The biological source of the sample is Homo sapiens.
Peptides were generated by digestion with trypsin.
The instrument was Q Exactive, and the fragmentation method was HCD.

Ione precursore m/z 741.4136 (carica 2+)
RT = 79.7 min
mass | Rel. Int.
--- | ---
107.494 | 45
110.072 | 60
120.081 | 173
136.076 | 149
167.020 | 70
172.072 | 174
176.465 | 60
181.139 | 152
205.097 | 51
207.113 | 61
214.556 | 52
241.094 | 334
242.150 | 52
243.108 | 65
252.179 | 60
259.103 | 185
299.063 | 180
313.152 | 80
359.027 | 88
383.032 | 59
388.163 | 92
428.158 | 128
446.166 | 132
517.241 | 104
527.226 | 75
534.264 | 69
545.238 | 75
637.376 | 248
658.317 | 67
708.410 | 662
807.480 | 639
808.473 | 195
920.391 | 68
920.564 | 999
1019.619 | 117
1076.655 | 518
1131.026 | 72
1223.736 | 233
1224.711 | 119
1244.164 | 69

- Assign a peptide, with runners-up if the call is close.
  NGSFGVLVATNVAAR[+6.0201], 99%

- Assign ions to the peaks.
  120.081 = immonium F, 172.072 = b2, 181.139 = y1, 205.097 = internal-FG, 241.094 = b3-H2O, 242.150 = internal-VAA, 252.179 = y2, 259.103 = b3, 388.163 = b4-H2O, 446.166 = b5-NH3, 545.238 = b6-NH3, 637.376 = y6, 658.317 = b7-NH3, 708.410 = y7, 807.480 = y8, 920.564 = y9, 1019.619 = y10, 1076.655 = y11, 1223.736 = y12